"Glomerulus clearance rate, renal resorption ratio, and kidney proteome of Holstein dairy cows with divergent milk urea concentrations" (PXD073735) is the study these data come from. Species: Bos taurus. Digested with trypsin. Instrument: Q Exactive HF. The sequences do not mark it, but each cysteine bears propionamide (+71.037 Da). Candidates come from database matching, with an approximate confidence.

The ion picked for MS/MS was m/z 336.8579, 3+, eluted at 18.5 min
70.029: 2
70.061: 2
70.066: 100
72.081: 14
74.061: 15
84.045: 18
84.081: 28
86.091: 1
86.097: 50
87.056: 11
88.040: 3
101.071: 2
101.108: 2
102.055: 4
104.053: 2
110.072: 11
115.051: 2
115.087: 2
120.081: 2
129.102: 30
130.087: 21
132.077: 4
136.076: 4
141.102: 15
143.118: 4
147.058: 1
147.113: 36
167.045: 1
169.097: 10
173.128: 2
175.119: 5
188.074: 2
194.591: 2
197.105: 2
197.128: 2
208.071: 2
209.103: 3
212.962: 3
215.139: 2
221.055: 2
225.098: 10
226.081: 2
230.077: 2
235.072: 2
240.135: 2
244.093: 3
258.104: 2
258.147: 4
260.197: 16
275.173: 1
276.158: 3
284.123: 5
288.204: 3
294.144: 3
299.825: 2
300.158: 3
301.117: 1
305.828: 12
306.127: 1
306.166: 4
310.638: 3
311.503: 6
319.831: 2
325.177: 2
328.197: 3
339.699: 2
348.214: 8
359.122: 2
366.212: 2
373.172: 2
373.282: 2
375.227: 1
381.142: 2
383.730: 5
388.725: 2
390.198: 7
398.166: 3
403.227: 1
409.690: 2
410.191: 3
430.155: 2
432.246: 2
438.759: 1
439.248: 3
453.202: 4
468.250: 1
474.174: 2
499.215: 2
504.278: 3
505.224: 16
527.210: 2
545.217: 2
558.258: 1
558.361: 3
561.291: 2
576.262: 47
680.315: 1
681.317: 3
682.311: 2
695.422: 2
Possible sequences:
1. NQAHGQLLK, probability 99%
Modifications: none; Formula: C43H73N15O13; Calculated mass: 1007.5512 Da; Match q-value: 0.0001; Observed mass: 1007.552 Da; Order not fixed by the main ion series: N1-Q2, G5-Q6
Peak labels: {"147.113": "y1 +K", "74.061": "y1^2", "260.197": "y2 +L", "373.282": "y3 +L", "558.361": "y5 +GQ", "695.422": "y6 +H", "348.214": "y6^2", "383.730": "y7^2 +A", "129.102": "y1-H2O", "130.087": "y1-NH3", "339.699": "y6-NH3^2", "439.248": "y8-NH3^2", "225.098": "b2-H2O", "226.081": "b2-NH3", "87.056": "a1", "84.045": "immonium Q-NH3", "84.081": "immonium K-NH3", "86.097": "immonium L/I", "101.071": "immonium Q", "101.108": "immonium K", "110.072": "immonium H"}